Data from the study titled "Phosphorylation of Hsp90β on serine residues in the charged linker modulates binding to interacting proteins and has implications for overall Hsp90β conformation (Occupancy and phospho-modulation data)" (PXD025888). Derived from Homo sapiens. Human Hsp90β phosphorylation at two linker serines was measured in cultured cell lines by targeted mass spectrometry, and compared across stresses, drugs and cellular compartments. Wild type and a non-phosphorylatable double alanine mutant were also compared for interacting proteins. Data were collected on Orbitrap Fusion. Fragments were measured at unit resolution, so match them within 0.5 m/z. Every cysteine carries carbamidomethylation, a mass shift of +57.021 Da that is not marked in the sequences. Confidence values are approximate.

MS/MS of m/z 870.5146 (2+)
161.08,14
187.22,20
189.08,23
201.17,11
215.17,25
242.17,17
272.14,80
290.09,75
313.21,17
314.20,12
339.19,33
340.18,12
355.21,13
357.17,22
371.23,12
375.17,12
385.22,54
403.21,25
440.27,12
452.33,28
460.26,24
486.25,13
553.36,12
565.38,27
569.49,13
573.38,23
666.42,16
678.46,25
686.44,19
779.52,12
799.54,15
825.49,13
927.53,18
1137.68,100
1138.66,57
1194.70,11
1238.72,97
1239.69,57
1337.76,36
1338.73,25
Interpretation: GMTLVTPLQLLLFASK[Label:13C(6)15N(2)]
Probability: 99%
Modifications: a heavy SILAC label on K16
Chemical formula: C75[13C]6H138N16[15N]2O21S
Matched intensity: 71%
Protein: ATP-dependent RNA helicase A (DHX9, Q08211)
Position in protein: 1058-1073
Measured neutral mass: 1739.015 Da
Fragment ions:
  161.08 a2+
  189.08 b2+
  242.17 y2+
  272.14 b3-H2O+
  290.09 b3+
  313.21 y3+
  375.17 a4+
  385.22 b4-H2O+
  403.21 b4+
  460.26 y4+
  569.49 y10++
  573.38 y5+
  686.44 y6+
  799.54 y7+
  927.53 y8+
  1137.68 y10+
  1138.66 y10+ iso1
  1238.72 y11+
  1239.69 y11+ iso1
  1337.76 y12+
  1338.73 y12+ iso1